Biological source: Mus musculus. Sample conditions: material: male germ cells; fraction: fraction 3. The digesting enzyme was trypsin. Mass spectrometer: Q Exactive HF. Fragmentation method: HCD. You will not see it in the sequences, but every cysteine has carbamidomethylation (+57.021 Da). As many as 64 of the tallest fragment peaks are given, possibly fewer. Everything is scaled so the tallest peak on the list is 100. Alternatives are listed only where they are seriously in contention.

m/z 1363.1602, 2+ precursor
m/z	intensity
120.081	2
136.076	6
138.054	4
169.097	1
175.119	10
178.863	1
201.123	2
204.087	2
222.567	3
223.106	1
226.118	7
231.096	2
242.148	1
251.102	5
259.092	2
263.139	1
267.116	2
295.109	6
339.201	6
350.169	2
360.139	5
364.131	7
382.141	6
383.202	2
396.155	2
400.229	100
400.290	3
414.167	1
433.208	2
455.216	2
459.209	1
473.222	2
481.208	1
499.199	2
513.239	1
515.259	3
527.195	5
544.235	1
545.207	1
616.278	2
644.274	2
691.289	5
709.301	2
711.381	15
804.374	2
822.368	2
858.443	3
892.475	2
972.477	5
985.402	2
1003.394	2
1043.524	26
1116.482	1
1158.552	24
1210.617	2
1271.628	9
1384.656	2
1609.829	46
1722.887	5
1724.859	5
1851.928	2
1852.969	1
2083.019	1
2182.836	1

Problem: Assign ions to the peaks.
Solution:
ion	m/z
y3+	400.229
y14+	1609.829
y9+	1043.524
y10+	1158.552
y6+	711.381
y1+	175.119
y11+	1271.628
b3-H2O+	364.131
PQ internal	226.118
Imm-Y	136.076
b2+	295.109
b3+	382.141
LPQ internal	339.201
b4-H2O+	527.195
y15+	1722.887
y8+	972.477
TEE internal	360.139
YS internal	251.102
y7+	858.443
y4+	515.259
y3-NH3+	383.202
Imm-F	120.081
SYV internal	350.169
YSY-H2O internal	396.155
a5+	616.278
b5+	644.274
a2+	267.116
b8+	1003.394
b8-H2O+	985.402
VT internal	201.123
y16+	1851.928
TEEL internal	473.222
TE internal	231.096
EE internal	259.092
b4+	545.207
b9+	1116.482
YS-CO internal	223.106
YV internal	263.139
YSY internal	414.167
QL internal	242.148
VTEE internal	459.209

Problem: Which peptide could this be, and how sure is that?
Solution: MYSYVTEELPQLIN[+0.9840]ANFPVDPQR, 99%

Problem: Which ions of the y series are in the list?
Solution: y1, y3, y4, y6, y7, y8, y9, y10, y11, y14, y15 and y16.

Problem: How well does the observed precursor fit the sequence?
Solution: The theoretical m/z is 1363.1625, which gives an error of -1.7 ppm.

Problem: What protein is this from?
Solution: S-formylglutathione hydrolase (Esd, Q9R0P3), residues 120 to 142.

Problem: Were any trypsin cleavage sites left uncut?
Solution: Count: 0.